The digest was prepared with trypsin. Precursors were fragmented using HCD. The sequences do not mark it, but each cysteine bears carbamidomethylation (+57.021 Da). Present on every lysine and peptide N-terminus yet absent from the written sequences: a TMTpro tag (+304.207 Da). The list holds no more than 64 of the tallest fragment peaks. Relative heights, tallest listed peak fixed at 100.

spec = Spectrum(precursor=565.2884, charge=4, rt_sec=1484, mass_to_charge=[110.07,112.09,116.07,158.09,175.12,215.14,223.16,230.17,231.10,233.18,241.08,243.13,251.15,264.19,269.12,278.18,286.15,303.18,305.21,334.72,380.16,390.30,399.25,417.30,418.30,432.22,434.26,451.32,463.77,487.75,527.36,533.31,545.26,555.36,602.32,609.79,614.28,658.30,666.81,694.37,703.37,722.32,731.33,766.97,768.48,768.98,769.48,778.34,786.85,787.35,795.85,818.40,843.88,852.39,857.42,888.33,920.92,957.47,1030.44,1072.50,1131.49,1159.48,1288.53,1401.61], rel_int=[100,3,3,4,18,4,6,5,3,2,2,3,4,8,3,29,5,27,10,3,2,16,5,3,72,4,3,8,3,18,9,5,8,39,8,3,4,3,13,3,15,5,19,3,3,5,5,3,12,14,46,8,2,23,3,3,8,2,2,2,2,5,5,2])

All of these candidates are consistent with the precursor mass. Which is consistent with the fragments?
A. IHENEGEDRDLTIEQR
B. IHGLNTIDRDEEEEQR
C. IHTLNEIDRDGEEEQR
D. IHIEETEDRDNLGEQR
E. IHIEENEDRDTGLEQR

Choose E, IHIEENEDRDTGLEQR.

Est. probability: 99%
Explained peaks:
* 110.07 = imm. H
* 112.09 = imm. R-NH3
* 158.09 = y1-NH3
* 175.12 = y1
* 215.14 = internal IE-CO
* 223.16 = internal HI-CO
* 243.13 = internal IE
* 251.15 = internal HI
* 278.18 = b2²⁺
* 286.15 = y2-NH3
* 303.18 = y2
* 305.21 = intact tag
* 334.72 = b3²⁺
* 390.30 = a1
* 399.25 = b4²⁺
* 418.30 = b1
* 432.22 = y3
* 463.77 = b5²⁺
* 487.75 = y8²⁺
* 527.36 = a2
* 545.26 = y9²⁺
* 555.36 = b2
* 602.32 = y5
* 609.79 = y10²⁺
* 614.28 = y15³⁺
* 658.30 = y11-NH3²⁺
* 666.81 = y11²⁺
* 703.37 = y6
* 722.32 = y12-H2O²⁺
* 731.33 = y12²⁺
* 786.85 = y13-H2O²⁺
* 787.35 = y13-H2O²⁺ 13C
* 795.85 = y13²⁺
* 818.40 = y7
* 843.88 = y14-NH3²⁺
* 852.39 = y14²⁺
* 857.42 = b12²⁺
* 920.92 = y15²⁺
* 957.47 = y8-NH3
* 1072.50 = y9-NH3